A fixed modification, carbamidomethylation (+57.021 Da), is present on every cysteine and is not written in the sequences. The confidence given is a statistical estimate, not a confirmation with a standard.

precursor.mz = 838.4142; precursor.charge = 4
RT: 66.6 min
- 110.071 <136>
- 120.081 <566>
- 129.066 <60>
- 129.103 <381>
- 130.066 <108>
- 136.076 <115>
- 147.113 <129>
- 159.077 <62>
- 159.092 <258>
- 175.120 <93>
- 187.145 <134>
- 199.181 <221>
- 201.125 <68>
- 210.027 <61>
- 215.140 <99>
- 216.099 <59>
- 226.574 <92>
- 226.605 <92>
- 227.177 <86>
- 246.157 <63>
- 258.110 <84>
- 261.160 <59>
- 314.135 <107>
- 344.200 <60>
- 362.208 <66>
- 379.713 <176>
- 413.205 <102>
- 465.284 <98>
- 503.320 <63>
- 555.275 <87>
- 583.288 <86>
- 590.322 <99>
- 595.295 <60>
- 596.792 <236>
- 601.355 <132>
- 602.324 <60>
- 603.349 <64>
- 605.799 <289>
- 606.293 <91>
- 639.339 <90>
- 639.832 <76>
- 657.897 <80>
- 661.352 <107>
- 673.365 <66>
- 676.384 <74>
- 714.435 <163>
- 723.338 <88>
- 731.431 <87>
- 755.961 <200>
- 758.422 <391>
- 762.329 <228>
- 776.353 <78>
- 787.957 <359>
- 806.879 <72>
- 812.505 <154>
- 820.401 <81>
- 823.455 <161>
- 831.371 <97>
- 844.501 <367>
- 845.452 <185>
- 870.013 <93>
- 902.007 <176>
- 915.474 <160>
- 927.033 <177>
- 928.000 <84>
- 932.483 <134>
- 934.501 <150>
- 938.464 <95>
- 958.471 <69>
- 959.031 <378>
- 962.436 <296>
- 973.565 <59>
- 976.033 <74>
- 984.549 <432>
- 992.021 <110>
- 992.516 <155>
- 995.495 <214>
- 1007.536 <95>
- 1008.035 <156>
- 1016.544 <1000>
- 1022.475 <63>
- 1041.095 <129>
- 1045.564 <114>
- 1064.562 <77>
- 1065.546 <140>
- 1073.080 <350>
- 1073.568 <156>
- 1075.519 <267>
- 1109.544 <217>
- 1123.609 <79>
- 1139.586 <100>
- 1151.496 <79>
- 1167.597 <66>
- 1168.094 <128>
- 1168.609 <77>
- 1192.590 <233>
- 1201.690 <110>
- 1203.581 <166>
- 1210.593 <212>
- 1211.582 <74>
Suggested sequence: IKDACENWGFFECVNHGISLELLDKVEK (strong, 90%)
Intensity explained: 16%
Protein match: 1-aminocyclopropane-1-carboxylate oxidase 4 (ACO4, Q06588)
Protein positions: 24-51
Observed mass: 3349.628 Da
What each peak is: immonium H 110.071, immonium F 120.081, y1-H2O 129.103, y2-NH3 2+ 130.066, y1 147.113, immonium W 159.092, y4 503.320, y6 731.431, b7 831.371, y8 973.565, y17 2+ 992.021, y17 2+ isotope 992.516, y18 2+ 1065.546, y20 2+ 1167.597, y20 2+ isotope 1168.094

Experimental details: Derived from Arabidopsis thaliana. Sample conditions: strain: Col-0; genotype: wild type; treatment: 15N metabolic labelling. Digestion protease: trypsin. MS instrument: Orbitrap Exploris 240 | fragmentation: HCD.